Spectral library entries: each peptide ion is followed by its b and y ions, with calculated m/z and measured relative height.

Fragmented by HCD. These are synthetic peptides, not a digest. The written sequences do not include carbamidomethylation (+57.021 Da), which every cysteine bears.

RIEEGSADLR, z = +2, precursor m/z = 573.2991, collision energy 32
175.12 70 y1
288.20 999 y2
399.24 20 b3
528.28 20 b4
618.32 20 y6
743.37 10 b7
747.36 10 y7
858.40 519 b8
876.41 10 y8
971.48 10 b9
989.49 20 y9

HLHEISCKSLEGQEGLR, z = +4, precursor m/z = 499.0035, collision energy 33
173.09 50 b4(3+)
175.12 649 y1
194.61 170 b3(2+)
251.15 480 b2
259.13 440 b4(2+)
288.20 60 y2
315.67 250 b5(2+)
345.22 999 y3
359.19 370 b6(2+)
388.21 270 b3
445.56 50 b11(3+)
464.56 50 b12(3+)
474.27 999 y4
494.76 180 y9(2+)
517.25 609 b4
546.77 170 b9(2+)
558.80 50 y10(2+)
602.33 150 y5
603.31 70 b10(2+)
630.34 260 b5
659.35 729 y6
682.34 250 y12(2+)
696.34 70 b12(2+)
717.37 160 b6
788.39 350 y7
803.40 60 y14(2+)
877.40 70 b7
901.47 170 y8
988.51 280 y9

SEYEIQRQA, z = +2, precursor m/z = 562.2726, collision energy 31
217.08 599 b2
218.11 30 y2
308.18 20 y5(2+)
374.21 210 y3
380.15 170 b3
454.24 40 y7(2+)
502.27 549 y4
509.19 140 b4
615.36 779 y5
622.27 20 b5
744.40 709 y6
906.43 60 b7
907.46 999 y7
1036.51 10 y8

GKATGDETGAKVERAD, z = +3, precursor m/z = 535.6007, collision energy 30
186.12 260 b2
257.16 60 b3
358.21 20 b4
359.20 20 y6(2+)
361.18 20 y3
394.72 10 y7(2+)
423.23 20 y8(2+)
473.75 110 y9(2+)
490.23 50 y4
530.26 90 b6
538.27 80 y10(2+)
589.29 90 y5
595.79 30 y11(2+)
624.30 220 y12(2+)
659.30 20 b7
674.82 450 y13(2+)
710.34 999 y14(2+)
717.39 40 y6
788.43 20 y7
845.45 40 y8
888.41 20 b10
946.50 20 y9

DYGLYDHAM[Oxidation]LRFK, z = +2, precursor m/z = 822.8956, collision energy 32
147.11 40 y1
279.10 350 b2
294.18 40 y2
336.12 999 b3
449.20 240 b4
450.28 120 y3
459.75 170 y7(2+)
517.27 70 y8(2+)
563.37 120 y4
598.80 240 y9(2+)
612.27 30 b5
655.34 70 y10(2+)
676.31 50 b11(2+)
683.85 230 y11(2+)
710.40 90 y5
765.38 230 y12(2+)
781.44 250 y6
864.35 120 b7
918.50 360 y7
935.39 100 b8
1033.52 290 y8
1196.59 250 y9
1366.69 40 y11

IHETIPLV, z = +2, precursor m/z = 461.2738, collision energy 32
118.09 370 y1
251.15 270 b2
328.22 190 y3
346.19 40 b6(2+)
380.19 210 b3
481.24 470 b4
594.32 999 b5
691.38 70 b6
804.46 40 b7

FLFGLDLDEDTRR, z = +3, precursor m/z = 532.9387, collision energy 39
175.12 619 y1
216.64 190 y3(2+)
261.16 290 b2
331.22 30 y2
338.67 330 y5(2+)
396.19 50 y6(2+)
432.27 240 y3
452.73 689 y7(2+)
510.24 150 y8(2+)
547.29 60 y4
566.78 140 y9(2+)
595.29 609 y10(2+)
668.83 999 y11(2+)
676.34 70 y5
725.37 130 y12(2+)

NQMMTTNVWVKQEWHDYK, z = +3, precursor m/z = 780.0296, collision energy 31
147.11 120 y1
243.11 999 b2
310.18 370 y2
374.15 340 b3
425.20 160 y3
505.19 20 b4
562.26 200 y4
567.27 50 y8(2+)
616.81 10 y9(2+)
709.85 90 y10(2+)
731.35 20 b12(2+)
748.34 200 y5
759.38 60 y11(2+)
816.40 110 y12(2+)
866.93 190 y13(2+)
877.38 130 y6
917.45 430 y14(2+)
982.97 430 y15(2+)
1005.44 140 y7
1048.49 370 y16(2+)
1133.54 240 y8
1232.61 160 y9
1418.69 180 y10

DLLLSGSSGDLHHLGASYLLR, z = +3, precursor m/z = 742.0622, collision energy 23
229.12 250 b2
342.20 440 b3
455.29 150 b4
542.32 80 b5
599.34 10 b6
640.37 20 y11(2+)
686.37 20 b7
723.37 20 b14(2+)
726.39 70 y13(2+)
769.91 80 y14(2+)
779.44 20 y7
813.42 100 y15(2+)
841.93 430 y16(2+)
885.45 999 y17(2+)
892.53 10 y8
941.99 539 y18(2+)
998.53 100 y19(2+)
1029.58 10 y9